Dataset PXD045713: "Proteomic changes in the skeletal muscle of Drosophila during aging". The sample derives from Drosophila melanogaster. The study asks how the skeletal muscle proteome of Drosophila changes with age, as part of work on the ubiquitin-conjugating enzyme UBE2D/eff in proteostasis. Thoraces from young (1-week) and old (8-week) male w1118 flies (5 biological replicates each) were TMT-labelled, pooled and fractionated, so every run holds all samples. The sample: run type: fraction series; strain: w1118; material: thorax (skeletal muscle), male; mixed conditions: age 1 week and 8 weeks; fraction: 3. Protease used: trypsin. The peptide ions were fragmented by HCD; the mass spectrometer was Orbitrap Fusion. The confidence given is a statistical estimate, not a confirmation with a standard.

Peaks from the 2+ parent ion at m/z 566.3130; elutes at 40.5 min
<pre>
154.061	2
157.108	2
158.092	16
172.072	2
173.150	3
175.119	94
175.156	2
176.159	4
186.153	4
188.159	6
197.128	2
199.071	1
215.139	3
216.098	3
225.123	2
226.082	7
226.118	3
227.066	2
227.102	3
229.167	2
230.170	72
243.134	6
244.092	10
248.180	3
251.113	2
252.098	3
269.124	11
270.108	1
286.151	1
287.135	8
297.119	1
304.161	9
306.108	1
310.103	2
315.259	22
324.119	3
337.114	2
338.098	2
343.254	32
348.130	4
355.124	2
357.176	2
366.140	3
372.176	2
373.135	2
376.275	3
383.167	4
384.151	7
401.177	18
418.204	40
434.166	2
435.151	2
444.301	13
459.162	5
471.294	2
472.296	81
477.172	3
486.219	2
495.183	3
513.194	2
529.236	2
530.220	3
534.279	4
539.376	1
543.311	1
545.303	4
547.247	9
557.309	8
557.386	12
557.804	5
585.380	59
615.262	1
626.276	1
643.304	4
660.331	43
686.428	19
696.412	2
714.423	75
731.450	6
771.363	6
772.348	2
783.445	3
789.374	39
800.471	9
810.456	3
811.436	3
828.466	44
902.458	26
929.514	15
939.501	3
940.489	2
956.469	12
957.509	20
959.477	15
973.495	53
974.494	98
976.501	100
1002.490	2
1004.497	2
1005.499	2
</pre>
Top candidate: [TMT6plex]-LELENER (confident)
Modified residues: a TMT 6/10/11-plex tag on the N-terminus; Formula: C45[13C]4H83N12[15N]O17; Monoisotopic mass: 1130.6134 Da; Error: -1.8 ppm; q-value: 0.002
Peak annotations:
  157.11 y1-H2O
  158.09 y1-NH3
  175.12 y1
  215.14 int. EL-CO
  216.10 int. EN-CO
  225.12 int. EL-H2O
  226.08 int. EN-H2O
  230.17 intact tag
  243.13 int. EL
  244.09 int. EN
  286.15 y2-H2O
  287.14 y2-NH3
  304.16 y2
  315.26 a1
  343.25 b1
  355.12 int. ENE-H2O
  357.18 int. LEN
  372.18 int. ELE
  373.14 int. ENE
  401.18 y3-NH3
  418.20 y3
  444.30 a2
  472.30 b2
  486.22 int. ELEN
  529.24 y4-H2O
  530.22 y4-NH3
  547.25 y4
  557.31 p-H2O²⁺
  557.39 a3
  557.80 p-NH3²⁺
  585.38 b3
  643.30 y5-NH3
  660.33 y5
  686.43 a4
  696.41 b4-H2O
  714.42 b4
  771.36 y6-H2O
  772.35 y6-NH3
  789.37 y6
  800.47 a5
  810.46 b5-H2O
  811.44 b5-NH3
  828.47 b5
  929.51 a6
  939.50 b6-H2O
  940.49 b6-NH3
  957.51 b6